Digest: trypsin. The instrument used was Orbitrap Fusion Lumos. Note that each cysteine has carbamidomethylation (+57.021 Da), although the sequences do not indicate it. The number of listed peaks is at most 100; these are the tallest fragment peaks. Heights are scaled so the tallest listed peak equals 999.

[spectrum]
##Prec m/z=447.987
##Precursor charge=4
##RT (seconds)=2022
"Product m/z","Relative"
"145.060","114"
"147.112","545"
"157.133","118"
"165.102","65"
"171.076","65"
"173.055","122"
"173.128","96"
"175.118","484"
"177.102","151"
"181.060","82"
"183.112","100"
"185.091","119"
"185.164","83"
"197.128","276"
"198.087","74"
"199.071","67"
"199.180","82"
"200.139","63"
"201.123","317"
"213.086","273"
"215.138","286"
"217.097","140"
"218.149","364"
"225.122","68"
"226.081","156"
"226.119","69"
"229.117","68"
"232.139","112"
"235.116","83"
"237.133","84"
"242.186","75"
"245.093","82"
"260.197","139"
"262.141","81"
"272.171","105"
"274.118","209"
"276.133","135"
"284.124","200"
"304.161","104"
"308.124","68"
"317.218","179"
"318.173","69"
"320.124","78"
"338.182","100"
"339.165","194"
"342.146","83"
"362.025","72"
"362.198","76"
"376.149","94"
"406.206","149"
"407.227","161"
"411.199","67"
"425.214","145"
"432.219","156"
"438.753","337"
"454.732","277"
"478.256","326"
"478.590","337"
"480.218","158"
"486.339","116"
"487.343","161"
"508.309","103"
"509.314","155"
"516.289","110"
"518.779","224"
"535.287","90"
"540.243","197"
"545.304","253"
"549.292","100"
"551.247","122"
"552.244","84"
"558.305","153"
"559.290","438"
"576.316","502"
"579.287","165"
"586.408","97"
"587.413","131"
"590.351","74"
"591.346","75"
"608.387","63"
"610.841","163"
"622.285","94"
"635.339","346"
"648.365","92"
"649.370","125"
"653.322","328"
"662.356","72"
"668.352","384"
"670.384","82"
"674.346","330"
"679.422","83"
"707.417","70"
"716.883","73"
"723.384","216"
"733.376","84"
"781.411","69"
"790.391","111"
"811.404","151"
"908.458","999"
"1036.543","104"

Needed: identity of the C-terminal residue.
Arginine (R).

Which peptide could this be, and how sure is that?
- QDLPDALKPHEIQER, 99%

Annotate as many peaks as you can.
908.46 y7 | 175.12 y1 | 668.35 y11(2+) | 478.59 y12(3+) M+1 | 674.35 y5 | 478.26 y12(3+) | 454.73 y7(2+) | 545.30 y4 | 518.78 y8(2+) | 284.12 PDA internal | 339.17 b3-18 | 610.84 y10(2+) | 226.08 b2-18 | 432.22 y3 | 811.40 y6 | 406.21 y6(2+) | 551.25 b5-18 | 304.16 y2 | 1036.54 y8 | 549.29 b10-18(2+) | 622.29 b6-18 | 716.88 y12(2+)